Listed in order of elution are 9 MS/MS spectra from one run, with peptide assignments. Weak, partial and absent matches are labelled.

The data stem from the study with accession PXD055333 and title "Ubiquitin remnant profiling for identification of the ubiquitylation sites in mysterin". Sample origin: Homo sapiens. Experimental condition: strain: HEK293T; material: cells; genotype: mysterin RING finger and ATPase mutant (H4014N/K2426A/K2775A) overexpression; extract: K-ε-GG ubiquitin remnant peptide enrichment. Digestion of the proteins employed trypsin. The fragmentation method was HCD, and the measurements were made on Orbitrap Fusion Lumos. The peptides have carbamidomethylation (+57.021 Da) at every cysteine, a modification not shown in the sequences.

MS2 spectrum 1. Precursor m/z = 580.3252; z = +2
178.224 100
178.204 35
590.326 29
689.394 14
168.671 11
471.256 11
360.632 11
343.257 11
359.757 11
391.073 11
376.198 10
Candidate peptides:
1. VEK(gg)VTISNR (prob. 0.90)
Modified residues: a diglycine remnant of ubiquitin on K3 | Error: +0.1 ppm | Precursor neutral mass: 1158.636 Da
Assigned peaks: 376.20 (y3+) | 590.33 (y5+) | 689.39 (y6+) | 471.26 (b3+)

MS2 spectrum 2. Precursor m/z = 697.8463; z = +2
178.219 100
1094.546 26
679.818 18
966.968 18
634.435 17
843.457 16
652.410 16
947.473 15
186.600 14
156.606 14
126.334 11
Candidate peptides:
1. NSVFQQGMK(gg)NK (prob. 0.50)
2. NSVFQQGMKNK(gg) (prob. 0.10)
Too few site-determining ions to place the modification firmly.
Precursor neutral mass: 1393.678 Da
Assigned peaks (top candidate): 947.47 (y7+) | 1094.55 (y8+)

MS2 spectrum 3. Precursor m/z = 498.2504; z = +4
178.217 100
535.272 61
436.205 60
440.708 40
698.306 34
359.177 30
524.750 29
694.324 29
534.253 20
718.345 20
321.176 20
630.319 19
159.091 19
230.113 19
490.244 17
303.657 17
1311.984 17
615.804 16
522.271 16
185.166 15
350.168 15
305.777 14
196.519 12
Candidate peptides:
1. HSNHLQYVSFK(gg)VDSSK (prob. 0.90)
Modified residues: a diglycine remnant of ubiquitin on K11 | Error: +1.0 ppm | Precursor neutral mass: 1988.972 Da
Assigned peaks: 321.18 (y3+) | 436.21 (y4+) | 535.27 (y5+) | 359.18 (b6++) | 440.71 (b7++) | 490.24 (b8++) | 350.17 (b6-H2O++) | 524.75 (b9-H2O++)

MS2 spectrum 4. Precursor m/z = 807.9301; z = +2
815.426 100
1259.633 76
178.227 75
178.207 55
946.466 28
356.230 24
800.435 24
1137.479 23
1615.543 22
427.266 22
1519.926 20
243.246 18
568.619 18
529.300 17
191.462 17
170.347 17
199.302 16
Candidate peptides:
1. K(gg)IAELMPGASGAEVK (prob. 0.90)
Modified residues: a diglycine remnant of ubiquitin on K1 | Error: +0.6 ppm | Precursor neutral mass: 1613.846 Da
Assigned peaks: 815.43 (y9+) | 946.47 (y10+) | 1259.63 (y13+) | 356.23 (b2+) | 427.27 (b3+) | 800.44 (b6+)

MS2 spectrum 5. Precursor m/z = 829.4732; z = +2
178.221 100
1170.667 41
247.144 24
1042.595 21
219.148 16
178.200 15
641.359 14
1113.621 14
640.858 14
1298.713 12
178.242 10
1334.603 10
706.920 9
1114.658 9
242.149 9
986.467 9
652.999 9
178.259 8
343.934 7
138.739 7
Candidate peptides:
1. FVIQGAGAK(gg)VDAVIR (prob. 0.90)
Modified residues: a diglycine remnant of ubiquitin on K9 | Error: +0.4 ppm | Precursor neutral mass: 1656.932 Da
Assigned peaks: 1042.60 (y9+) | 1113.62 (y10+) | 1170.67 (y11+) | 1298.71 (y12+) | 247.14 (b2+) | 640.86 (y12-H2O++) | 641.36 (y12-NH3++) | 219.15 (a2+) | 242.15 (int. IQ)

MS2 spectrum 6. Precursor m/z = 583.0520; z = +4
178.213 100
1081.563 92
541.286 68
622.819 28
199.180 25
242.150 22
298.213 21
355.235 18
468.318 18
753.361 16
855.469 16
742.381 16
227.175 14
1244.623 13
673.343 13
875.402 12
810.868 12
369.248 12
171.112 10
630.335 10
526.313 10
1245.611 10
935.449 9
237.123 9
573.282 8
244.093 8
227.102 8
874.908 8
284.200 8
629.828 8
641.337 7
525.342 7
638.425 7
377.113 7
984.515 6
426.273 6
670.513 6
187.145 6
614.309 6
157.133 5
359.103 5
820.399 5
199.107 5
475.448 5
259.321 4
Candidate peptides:
1. LLAVAIGADCTYPELTDK(gg)HK (prob. 0.95)
Modified residues: a diglycine remnant of ubiquitin on K18 | Error: +0.2 ppm | Precursor neutral mass: 2328.179 Da
Assigned peaks: 526.31 (y3+) | 641.34 (y4+) | 742.38 (y5+) | 855.47 (y6+) | 1081.56 (y8+) | 541.29 (y8++) | 1244.62 (y9+) | 622.82 (y9++) | 673.34 (y10++) | 753.36 (y11++) | 810.87 (y12++) | 874.91 (y14++) | 227.18 (b2+) | 298.21 (b3+) | 468.32 (b5+) | 638.43 (b7+) | 984.52 (b10+) | 614.31 (y9-NH3++) | 199.18 (a2+) | 171.11 (int. AV) | 199.11 (int. PE-CO) | 227.10 (int. PE) | 242.15 (int. AVA) | 244.09 (int. GAD) | 284.20 (int. LAV) | 355.24 (int. LAVA) | 359.10 (int. DCT-H2O) | 377.11 (int. DCT) | 875.40 (y14++ M+1)

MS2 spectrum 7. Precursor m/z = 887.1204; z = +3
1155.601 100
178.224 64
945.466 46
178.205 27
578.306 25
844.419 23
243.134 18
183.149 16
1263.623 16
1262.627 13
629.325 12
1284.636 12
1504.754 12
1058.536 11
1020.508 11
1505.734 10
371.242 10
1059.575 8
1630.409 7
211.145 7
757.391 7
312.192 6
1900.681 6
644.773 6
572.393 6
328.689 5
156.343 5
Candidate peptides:
1. LEIK(gg)YIDSADLEPITSQEEPVR (prob. 0.90)
Modified residues: a diglycine remnant of ubiquitin on K4 | Error: +0.2 ppm | Precursor neutral mass: 2658.339 Da
Assigned peaks: 371.24 (y3+) | 629.33 (y5+) | 757.39 (y6+) | 844.42 (y7+) | 945.47 (y8+) | 1058.54 (y9+) | 1155.60 (y10+) | 578.31 (y10++) | 1284.64 (y11+) | 243.13 (b2+) | 1262.63 (b10+) | 1504.75 (b12+) | 183.15 (int. PI-CO) | 211.15 (int. PI) | 312.19 (int. PIT) | 1263.62 (b10+ M+1)

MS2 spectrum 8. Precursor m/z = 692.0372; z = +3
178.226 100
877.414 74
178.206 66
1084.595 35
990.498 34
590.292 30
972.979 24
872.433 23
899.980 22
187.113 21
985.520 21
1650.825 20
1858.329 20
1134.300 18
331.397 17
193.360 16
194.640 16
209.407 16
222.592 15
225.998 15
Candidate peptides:
1. SSAGLDK(gg)VIVLWTANTER (prob. 0.90)
Modified residues: a diglycine remnant of ubiquitin on K7 | Error: +2.1 ppm | Precursor neutral mass: 2073.090 Da
Assigned peaks: 590.29 (y5+) | 877.41 (y7+) | 990.50 (y8+) | 872.43 (b8+) | 985.52 (b9+) | 1084.60 (b10+)

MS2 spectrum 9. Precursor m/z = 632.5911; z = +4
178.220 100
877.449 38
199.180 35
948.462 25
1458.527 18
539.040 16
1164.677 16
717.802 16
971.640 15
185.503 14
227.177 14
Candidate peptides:
1. IITADPK(gg)KELENLATSLEHYK (prob. 0.30)
2. IITADPKK(gg)ELENLATSLEHYK (prob. 0.30)
Too few site-determining ions to place the modification firmly.
Precursor neutral mass: 2526.335 Da
Assigned peaks (top candidate): 877.45 (y7+) | 948.46 (y8+) | 227.18 (b2+) | 199.18 (a2+)